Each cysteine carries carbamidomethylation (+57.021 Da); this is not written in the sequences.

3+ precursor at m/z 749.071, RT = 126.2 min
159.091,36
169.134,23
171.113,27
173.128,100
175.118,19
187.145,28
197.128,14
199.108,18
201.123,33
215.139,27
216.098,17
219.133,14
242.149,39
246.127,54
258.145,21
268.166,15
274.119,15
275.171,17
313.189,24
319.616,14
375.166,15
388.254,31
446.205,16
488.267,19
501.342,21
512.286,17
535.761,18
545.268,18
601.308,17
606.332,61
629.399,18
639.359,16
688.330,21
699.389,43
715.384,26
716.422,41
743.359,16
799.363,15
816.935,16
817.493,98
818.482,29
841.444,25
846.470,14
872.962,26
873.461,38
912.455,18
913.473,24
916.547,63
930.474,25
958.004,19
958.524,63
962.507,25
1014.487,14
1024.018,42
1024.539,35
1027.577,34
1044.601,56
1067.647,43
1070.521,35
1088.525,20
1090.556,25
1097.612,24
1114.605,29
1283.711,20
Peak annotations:
y2	275.171
y3	388.254
y4	501.342
y5	629.399
y6	716.422
y7	817.493
y8	916.547
y9	1044.601
b2	274.119
b3	375.166
b4	446.205
b6	688.330
b8	930.474
b10	1088.525
y2-17	258.145
y9-17	1027.577
b7-18	799.363
b8-18	912.455
b10-18	1070.521
a2	246.127
Putative peptide: CLTALEELGTLQVTSQILQK, probability 99%
Modifications: only the fixed ones
Chemical formula: C97H169N25O33S
Theoretical neutral mass: 2244.2035 Da
Bonds covered: 14 of 19
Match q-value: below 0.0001
Precursor neutral mass: 2244.191 Da

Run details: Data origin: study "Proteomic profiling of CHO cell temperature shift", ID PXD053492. The origin of the sample is Cricetulus griseus. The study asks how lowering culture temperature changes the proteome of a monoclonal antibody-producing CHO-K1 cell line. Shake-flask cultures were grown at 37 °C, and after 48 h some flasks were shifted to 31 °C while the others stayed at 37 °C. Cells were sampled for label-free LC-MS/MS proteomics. Experimental condition: strain: CHO-K1 (monoclonal antibody producing); material: cells; medium: SFM-II; treatment: 37 °C (no shift). The digesting enzyme was trypsin. The instrument was Orbitrap Eclipse, and the fragmentation method was HCD.